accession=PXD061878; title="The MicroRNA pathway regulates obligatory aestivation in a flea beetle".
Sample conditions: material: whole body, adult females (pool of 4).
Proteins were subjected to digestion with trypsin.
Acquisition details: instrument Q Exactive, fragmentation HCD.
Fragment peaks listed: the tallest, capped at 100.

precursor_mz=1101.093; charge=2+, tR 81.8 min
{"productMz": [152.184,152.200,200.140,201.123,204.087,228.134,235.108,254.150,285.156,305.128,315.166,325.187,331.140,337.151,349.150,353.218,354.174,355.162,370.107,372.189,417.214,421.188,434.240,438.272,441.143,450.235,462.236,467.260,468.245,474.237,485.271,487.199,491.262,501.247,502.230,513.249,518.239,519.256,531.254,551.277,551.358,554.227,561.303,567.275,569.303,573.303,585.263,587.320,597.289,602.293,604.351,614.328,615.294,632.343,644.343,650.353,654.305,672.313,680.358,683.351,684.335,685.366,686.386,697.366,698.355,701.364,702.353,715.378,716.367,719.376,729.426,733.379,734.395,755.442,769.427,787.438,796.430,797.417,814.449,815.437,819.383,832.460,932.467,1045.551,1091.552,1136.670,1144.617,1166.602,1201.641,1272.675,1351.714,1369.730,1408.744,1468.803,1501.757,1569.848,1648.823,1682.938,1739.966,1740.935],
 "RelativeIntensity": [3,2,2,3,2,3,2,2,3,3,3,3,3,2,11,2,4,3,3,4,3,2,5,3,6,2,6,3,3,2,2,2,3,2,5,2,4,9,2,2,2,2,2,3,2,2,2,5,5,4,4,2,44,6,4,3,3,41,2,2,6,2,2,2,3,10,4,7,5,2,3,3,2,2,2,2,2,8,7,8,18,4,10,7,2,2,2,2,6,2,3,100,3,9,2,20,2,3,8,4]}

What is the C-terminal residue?
K (lysine).

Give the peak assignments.
200.140 is int(NL-CO), 201.123 is int(TV), 228.134 is int(NL), 235.108 is b2, 285.156 is int(NLG), 315.166 is int(SNL), 325.187 is int(VPAG), 331.140 is b3-H2O, 349.150 is b3, 372.189 is int(SNLG), 421.188 is y4, 434.240 is a4, 438.272 is int(PAGVL), 462.236 is b4, 491.262 is a5, 501.247 is b5-H2O, 502.230 is b5-NH3, 518.239 is y5, 519.256 is b5, 551.358 is int(PAGVLL), 604.351 is a6, 614.328 is b6-H2O, 615.294 is y6, 632.343 is b6, 672.313 is y7, 685.366 is y14++, 715.378 is b7-H2O, 716.367 is b7-NH3, 814.449 is b8-H2O, 815.437 is b8-NH3, 819.383 is y8, 832.460 is b8, 932.467 is y9, 1045.551 is y10, 1144.617 is y11, 1201.641 is y12, 1272.675 is y13, 1369.730 is y14, 1468.803 is y15, 1569.848 is y16, 1682.938 is y17, 1739.966 is y18

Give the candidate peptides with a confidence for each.
FSNLGITVPAGVLLFGPPGC[Carbamidomethyl]GK (confidence 99%)